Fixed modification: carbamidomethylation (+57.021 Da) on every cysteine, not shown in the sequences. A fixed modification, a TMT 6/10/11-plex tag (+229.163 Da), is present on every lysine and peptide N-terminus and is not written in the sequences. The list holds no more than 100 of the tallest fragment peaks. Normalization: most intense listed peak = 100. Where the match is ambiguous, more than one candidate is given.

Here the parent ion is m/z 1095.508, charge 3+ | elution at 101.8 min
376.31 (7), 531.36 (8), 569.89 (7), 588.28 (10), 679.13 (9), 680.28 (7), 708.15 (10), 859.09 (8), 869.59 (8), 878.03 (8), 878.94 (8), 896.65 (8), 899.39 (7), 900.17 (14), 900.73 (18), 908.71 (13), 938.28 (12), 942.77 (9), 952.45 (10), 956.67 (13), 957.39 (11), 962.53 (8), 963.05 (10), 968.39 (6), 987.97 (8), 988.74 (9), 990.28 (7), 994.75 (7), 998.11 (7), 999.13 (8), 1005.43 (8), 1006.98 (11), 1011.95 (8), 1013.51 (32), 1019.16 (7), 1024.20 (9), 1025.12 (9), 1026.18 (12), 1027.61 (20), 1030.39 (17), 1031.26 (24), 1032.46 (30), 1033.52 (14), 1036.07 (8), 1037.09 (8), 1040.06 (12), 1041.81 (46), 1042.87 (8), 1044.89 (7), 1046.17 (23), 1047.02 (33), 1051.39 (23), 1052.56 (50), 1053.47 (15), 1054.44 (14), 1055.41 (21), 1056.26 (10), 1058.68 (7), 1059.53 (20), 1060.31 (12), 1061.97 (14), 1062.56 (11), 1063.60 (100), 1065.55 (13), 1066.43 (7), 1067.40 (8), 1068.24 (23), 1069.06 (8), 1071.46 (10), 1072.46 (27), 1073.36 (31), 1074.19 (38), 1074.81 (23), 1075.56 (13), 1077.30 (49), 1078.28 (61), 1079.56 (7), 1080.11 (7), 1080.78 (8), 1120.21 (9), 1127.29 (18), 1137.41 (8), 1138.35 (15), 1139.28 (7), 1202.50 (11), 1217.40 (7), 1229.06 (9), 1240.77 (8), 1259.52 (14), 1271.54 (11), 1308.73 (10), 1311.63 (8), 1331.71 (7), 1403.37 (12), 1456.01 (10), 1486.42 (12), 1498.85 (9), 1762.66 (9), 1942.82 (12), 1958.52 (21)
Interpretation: VECYDYDNDGSHDLIGTFQTTM[Oxidation]TK, weak
Measured neutral mass: 3283.502 Da
Assigned peaks: y1 at 376.31 | y13^2 at 869.59 | b5 at 896.65 | b13^2 at 900.73 | b14^2 at 957.39 | y16^2 at 999.13 | b15^2 at 1013.51 | b16^2 at 1041.81 | y17-H2O^2 at 1047.02 | b6 at 1059.53 | y8 at 1202.50 | y9 at 1259.52 | b8-NH3 or b20-H2O^2 at 1271.54 | b9 at 1403.37

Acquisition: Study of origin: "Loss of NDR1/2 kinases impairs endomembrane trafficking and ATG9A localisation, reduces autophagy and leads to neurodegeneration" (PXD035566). Sample source (organism): Mus musculus. Sample conditions: strain: C57BL/6J background; material: hippocampus; time: postnatal day 20; extract: total proteome (phospho-enrichment flow-through), high-pH reversed-phase fraction; tmt mix: 5 control and 5 Ndr1/2 double knockout hippocampi; fraction: high-pH fraction 4. Protease used: trypsin. Instrument: Orbitrap Eclipse (fragmentation by CID). Low-resolution MS/MS; allow 0.5 m/z on fragment masses.